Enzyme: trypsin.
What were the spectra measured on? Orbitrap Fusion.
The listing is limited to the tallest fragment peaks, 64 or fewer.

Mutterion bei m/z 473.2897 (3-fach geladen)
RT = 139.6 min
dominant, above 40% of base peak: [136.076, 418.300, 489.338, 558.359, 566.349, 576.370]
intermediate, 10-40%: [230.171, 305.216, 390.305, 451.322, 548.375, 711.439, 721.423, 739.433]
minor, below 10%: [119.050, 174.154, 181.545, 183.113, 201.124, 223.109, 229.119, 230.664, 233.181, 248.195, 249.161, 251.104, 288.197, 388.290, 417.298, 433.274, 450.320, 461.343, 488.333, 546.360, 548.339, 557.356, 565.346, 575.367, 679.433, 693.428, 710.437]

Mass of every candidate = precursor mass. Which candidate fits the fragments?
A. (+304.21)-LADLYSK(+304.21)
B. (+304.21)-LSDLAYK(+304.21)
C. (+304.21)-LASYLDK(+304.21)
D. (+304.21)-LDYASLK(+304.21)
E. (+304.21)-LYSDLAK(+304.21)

C - (+304.21)-LASYLDK(+304.21).

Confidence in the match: 98%
Interpreted peaks: immonium Y at 136.076, int. LD-CO at 201.124, int. SY-CO at 223.109, int. LD at 229.119, int. SY at 251.104, tag ion at 305.216, a1 at 390.305, b1 at 418.300, y1 at 451.322, a2 at 461.343, b2 at 489.338, y2-H2O at 548.339, a3 at 548.375, b3-H2O at 558.359, y2 at 566.349, b3 at 576.370, y3 at 679.433, a4 at 711.439, b4-H2O at 721.423, b4 at 739.433